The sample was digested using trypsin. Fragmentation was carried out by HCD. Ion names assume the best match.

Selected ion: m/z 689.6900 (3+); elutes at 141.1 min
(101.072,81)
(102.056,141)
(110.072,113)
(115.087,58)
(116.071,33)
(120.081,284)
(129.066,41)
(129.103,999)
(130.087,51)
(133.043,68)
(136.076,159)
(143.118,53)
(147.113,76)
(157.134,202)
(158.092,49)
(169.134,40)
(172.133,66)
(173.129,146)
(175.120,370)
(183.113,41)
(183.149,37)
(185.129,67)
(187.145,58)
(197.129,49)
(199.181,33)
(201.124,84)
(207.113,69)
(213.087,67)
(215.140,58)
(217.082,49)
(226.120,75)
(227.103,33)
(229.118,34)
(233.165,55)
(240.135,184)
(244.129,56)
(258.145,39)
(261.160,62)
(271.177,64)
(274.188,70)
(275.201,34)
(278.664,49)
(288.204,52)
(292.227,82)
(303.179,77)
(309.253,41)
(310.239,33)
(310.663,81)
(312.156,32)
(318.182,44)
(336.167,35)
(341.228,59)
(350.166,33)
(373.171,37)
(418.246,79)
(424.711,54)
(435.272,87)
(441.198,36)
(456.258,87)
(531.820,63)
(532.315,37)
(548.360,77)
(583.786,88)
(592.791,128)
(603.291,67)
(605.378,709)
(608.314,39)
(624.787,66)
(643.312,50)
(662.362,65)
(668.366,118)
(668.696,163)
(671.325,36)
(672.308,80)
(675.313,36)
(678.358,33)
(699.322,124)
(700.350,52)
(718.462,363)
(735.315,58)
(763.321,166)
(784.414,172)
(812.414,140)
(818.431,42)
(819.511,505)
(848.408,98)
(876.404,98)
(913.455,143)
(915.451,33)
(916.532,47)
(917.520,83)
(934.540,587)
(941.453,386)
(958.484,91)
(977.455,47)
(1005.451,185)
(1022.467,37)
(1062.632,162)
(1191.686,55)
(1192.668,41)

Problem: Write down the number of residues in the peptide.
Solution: A total of 17 residues.

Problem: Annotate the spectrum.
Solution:
y1 175.120
y2 288.204
y3 435.272
y4 548.360
y5 605.378
y6 718.462
y7 819.511
y8 934.540
y9 1062.632
y9++ 531.820
y10 1191.686
b2 185.129
b3 341.228
b4 456.258
b5 603.291
b6 763.321
b7 876.404
b8 1005.451
b10++ 624.787
b11++ 675.313
y1-NH3 158.092
y2-NH3 271.177
y3-NH3 418.246
y8-H2O 916.532
y8-NH3 917.520
b6-CH4SO 699.322
b7-CH4SO 812.414
b8-CH4SO 941.453
a2 157.134
a7 848.408
a8 977.455
precursor-CH4SO+++ 668.366
int TL-CO 187.145
int TL-H2O 197.129
int TL 215.140
int DT 217.082
int LF-CO 233.165
int EK-H2O 240.135
int KD 244.129
int EK 258.145
int LF 261.160
int GLF 318.182
int EKD 373.171
imm(E) 102.056
imm(F) 120.081
imm(C(cam)) 133.043
precursor-CH4SO+++ isotope 668.696

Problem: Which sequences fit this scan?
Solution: AIRDM[Oxidation]C[Carbamidomethyl]LEKDTLGLFLR [90%]